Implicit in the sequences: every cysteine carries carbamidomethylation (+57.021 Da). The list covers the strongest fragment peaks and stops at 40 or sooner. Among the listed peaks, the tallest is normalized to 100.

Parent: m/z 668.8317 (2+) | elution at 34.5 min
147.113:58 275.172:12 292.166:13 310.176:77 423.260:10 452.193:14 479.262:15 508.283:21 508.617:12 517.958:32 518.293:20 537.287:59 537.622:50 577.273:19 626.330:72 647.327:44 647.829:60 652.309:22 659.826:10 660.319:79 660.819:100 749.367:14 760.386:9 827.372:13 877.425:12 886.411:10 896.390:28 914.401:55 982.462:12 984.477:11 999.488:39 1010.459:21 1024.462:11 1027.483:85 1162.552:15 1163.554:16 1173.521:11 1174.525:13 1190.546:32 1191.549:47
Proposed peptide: (carb)-RFTEYSSLYK, 60%
Measured neutral mass: 1335.649 Da
Identified fragments:
parent-NH3++ 13C	660.819
b8	1027.483
parent-NH3++	660.319
y2	310.176
y1	147.113
b7	914.401
b9 13C	1191.549
a8	999.488
b9	1190.546
b7-H2O	896.390
b8-NH3	1010.459
b4	577.273
a9 13C	1163.554
a9	1162.552
b9-NH3 13C	1174.525
y2-H2O	292.166
b6	827.372
b9-NH3	1173.521
a7	886.411
parent-H2O++	659.826
y3	423.260
y6	760.386

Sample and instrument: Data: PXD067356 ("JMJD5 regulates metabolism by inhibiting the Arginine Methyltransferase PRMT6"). Organisms in this study: Homo sapiens and Mus musculus. The sample: genotype: JMJD5 wild type. Protease: trypsin. Note that the data were acquired on Orbitrap Fusion Lumos with HCD fragmentation.